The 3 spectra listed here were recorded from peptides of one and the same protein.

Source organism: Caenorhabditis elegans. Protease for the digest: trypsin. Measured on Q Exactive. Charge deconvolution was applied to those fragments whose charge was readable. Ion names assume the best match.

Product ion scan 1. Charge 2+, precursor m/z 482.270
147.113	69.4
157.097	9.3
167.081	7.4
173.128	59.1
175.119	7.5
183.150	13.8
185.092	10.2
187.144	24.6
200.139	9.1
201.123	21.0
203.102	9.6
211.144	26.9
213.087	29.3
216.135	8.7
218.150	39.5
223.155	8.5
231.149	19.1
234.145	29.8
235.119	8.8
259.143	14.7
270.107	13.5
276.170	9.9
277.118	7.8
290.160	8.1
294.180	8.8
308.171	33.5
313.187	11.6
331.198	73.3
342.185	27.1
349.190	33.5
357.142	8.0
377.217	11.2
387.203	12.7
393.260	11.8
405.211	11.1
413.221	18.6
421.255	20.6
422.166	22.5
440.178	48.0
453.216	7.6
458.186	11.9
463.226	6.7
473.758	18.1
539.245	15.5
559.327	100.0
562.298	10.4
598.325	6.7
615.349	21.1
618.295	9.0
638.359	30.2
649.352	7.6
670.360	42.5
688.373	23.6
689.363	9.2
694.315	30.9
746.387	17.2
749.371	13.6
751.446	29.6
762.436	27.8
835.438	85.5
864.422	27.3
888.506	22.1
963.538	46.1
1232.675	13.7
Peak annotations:
* 147.113 = y1 +K
* 218.150 = y2 +A
* 349.190 = y3 +M
* 559.327 = y5 +PL
* 688.373 = y6 +E
* 835.438 = y7 +F
* 276.170 = b2 +KF
* 405.211 = b3 +E
* 615.349 = b5 +PL
* 746.387 = b6 +M
* 200.139 = y2-18
* 201.123 = y2-17
* 670.360 = y6-18
* 259.143 = b2-17
* 387.203 = b3-18
* 598.325 = b5-17
* 377.217 = a3
* 473.758 = precursor-17^2
* 963.538 = precursor
* 342.185 = int. PLM
* 413.221 = int. PLMA
Interpretation: KFEPLMAK
Probability correct: 99%

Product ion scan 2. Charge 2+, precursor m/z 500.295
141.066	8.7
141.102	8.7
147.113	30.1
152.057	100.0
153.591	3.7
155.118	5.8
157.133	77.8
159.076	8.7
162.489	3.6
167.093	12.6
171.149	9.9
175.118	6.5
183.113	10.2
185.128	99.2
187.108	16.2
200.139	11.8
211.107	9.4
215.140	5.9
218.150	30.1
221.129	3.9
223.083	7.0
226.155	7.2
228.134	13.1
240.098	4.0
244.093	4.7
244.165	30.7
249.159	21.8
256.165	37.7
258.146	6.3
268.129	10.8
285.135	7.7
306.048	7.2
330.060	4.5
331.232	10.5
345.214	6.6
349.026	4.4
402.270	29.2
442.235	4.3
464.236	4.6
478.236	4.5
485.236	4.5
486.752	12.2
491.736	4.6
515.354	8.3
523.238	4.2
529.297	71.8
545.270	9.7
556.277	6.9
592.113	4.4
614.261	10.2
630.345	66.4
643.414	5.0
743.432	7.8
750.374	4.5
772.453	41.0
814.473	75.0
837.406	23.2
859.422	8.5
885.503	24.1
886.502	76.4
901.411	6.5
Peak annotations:
* 147.113 = y1 +K
* 218.150 = y2 +A
* 331.232 = y3 +I
* 402.270 = y4 +A
* 515.354 = y5 +I
* 643.414 = y6 +Q
* 772.453 = y7 +E
* 886.502 = y8 +N
* 228.134 = b2 +IN
* 485.236 = b4 +EQ
* 211.107 = b2-17
* 200.139 = a2
* 256.165 = int. AIA
Interpretation: INEQIAIAK
Probability correct: 99%

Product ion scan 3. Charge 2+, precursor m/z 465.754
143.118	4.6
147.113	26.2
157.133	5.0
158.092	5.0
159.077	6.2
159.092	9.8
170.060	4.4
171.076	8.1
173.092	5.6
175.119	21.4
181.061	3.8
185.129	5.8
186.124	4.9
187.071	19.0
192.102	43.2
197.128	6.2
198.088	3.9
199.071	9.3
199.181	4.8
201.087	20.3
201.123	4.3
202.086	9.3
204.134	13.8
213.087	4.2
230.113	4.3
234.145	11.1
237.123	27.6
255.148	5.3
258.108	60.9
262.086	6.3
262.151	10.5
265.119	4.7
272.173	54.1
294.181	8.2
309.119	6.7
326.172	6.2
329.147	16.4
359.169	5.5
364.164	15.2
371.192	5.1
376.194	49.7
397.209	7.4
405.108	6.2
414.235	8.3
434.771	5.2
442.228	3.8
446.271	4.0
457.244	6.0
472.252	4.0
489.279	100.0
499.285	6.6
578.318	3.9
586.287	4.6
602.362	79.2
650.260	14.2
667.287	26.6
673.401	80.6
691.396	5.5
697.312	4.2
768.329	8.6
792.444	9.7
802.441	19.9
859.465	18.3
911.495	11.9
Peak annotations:
* 175.119 = y1 +R
* 262.151 = y2 +S
* 376.194 = y3 +N
* 489.279 = y4 +I
* 602.362 = y5 +L
* 673.401 = y6 +A
* 802.441 = y7 +E
* 859.465 = y8 +G
* 258.108 = b3 +AGE
* 329.147 = b4 +A
* 442.228 = b5 +L
* 158.092 = y1-17
* 359.169 = y3-17
* 472.252 = y4-17
* 230.113 = a3
* 414.235 = a5
* 457.244 = precursor-17^2
* 157.133 = int. AL-28
* 159.077 = int. GE-28
* 173.092 = int. EA-28
* 185.129 = int. AL
* 187.071 = int. GE
* 201.087 = int. EA
* 371.192 = int. GEAL
Interpretation: AGEALINSR
Probability correct: 99%

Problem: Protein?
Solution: DUF1014-domain-containing protein (CELE_Y41D4B.11, Q95Y11).

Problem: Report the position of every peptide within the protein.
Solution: INEQIAIAK (110-118), AGEALINSR (249-257), KFEPLMAK (279-286).

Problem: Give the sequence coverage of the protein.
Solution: covered=26; length=349 residues; coverage=7%